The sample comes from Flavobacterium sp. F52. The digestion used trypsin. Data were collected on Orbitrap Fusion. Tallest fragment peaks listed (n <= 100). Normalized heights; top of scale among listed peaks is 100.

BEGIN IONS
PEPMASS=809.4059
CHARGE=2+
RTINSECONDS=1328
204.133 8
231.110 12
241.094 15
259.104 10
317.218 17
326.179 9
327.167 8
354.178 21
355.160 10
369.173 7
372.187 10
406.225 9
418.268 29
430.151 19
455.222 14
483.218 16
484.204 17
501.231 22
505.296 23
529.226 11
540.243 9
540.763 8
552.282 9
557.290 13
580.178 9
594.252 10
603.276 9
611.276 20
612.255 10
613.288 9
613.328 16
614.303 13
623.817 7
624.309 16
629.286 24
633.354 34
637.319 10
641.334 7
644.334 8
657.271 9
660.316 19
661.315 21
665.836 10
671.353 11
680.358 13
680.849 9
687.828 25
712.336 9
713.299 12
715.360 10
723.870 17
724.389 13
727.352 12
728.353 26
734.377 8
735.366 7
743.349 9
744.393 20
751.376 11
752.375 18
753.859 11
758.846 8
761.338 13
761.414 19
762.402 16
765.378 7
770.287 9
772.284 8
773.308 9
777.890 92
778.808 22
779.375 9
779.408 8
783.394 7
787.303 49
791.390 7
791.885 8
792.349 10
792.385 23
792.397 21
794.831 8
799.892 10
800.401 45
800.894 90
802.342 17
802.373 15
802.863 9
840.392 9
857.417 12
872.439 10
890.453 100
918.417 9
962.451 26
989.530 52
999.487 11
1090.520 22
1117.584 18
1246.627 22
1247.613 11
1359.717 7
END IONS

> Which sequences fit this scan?
#1 NGSIEQVEQQSTLGK (0.99)

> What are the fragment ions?
204.133	y2
231.110	a3
241.094	b3-18
259.104	b3
317.218	y3
354.178	b4-18
355.160	b4-17
372.187	b4
418.268	y4
483.218	b5-18
484.204	b5-17
501.231	b5
505.296	y5
611.276	b6-18
612.255	b6-17
623.817	y11^2+
629.286	b6
633.354	y6
671.353	y12-18^2+
680.358	y12^2+
715.360	y13-17^2+
723.870	y13^2+
728.353	b7
744.393	y7-17
752.375	y14^2+
761.414	y7
800.401	p-18^2+
800.894	p-17^2+
857.417	b8
872.439	y8-18
890.453	y8
989.530	y9
1117.584	y10
1246.627	y11
1359.717	y12

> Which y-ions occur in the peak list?
y2, y3, y4, y5, y6, y7, y8, y9, y10, y11, y12, y13 and y14.

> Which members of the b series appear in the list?
b3, b4, b5, b6, b7 and b8.

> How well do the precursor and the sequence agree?
The calculated value is m/z 809.4076, and the resulting error is -2.1 ppm.

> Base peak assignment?
The peak at m/z 890.453 belongs to y8, i.e. the last 8 residues (EQQSTLGK), charge 1+.